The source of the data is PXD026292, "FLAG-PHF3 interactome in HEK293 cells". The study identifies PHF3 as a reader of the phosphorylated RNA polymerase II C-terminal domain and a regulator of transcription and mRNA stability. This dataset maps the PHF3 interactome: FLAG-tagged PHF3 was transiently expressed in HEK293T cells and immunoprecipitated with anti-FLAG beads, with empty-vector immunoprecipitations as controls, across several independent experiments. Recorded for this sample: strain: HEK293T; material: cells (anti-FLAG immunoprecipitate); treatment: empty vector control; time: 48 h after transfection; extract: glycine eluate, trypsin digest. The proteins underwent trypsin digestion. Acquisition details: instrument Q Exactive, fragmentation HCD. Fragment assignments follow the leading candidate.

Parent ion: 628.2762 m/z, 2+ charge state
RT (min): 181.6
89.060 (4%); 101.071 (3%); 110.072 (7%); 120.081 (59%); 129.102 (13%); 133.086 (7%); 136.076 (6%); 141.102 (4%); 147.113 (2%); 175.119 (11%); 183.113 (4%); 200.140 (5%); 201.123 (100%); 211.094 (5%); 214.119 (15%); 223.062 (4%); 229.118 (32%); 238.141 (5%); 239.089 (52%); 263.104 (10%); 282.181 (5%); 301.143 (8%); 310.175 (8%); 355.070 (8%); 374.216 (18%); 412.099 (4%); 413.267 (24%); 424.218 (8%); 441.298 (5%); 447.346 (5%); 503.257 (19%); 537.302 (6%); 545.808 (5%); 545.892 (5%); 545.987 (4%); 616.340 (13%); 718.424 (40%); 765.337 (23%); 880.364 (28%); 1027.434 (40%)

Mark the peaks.
175.119 → y1
374.216 → y4
503.257 → y5
616.340 → y6
765.337 → y7
880.364 → y8
1027.434 → y9
229.118 → b2
201.123 → a2
263.104 → FD internal
412.099 → FDC(mmts) internal
120.081 → immonium F

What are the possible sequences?
1) DIFDC(mmts)LEGAAR 0.99

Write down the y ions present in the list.
y1, y4, y5, y6, y7, y8 and y9.